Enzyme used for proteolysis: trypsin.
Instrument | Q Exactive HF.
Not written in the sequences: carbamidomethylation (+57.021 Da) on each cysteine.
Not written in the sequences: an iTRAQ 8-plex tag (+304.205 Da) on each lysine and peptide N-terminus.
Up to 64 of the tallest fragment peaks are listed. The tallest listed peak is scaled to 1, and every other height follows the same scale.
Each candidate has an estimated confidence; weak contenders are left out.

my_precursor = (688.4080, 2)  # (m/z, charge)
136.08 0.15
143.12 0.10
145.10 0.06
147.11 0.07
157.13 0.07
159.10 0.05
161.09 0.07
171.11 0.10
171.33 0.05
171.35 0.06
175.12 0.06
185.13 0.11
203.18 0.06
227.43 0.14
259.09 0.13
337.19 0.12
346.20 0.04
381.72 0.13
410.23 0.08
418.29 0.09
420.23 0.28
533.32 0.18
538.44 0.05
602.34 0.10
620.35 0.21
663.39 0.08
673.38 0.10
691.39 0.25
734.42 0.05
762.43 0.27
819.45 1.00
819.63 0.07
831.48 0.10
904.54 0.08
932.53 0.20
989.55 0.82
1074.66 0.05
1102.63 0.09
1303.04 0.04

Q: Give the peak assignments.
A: 161.09 y2+ +AA, 420.23 b1+ +D, 533.32 b2+ +L, 620.35 b3+ +S, 691.39 b4+ +A, 762.43 b5+ +A, 819.45 b6+ +G, 932.53 b7+ +I, 989.55 b8+ +G, 1102.63 b9+ +L, 602.34 b3-H2O+, 673.38 b4-H2O+, 663.39 a4+, 904.54 a7+, 143.12 int GI-CO, 157.13 int LA-CO, 171.11 int GI, 185.13 int LA

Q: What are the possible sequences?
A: DLSAAGIGLLAA (confidence 99%)

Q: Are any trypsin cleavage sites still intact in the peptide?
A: It has none.

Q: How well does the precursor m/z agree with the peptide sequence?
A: The error is -0.8 ppm relative to the theoretical m/z of 688.4085.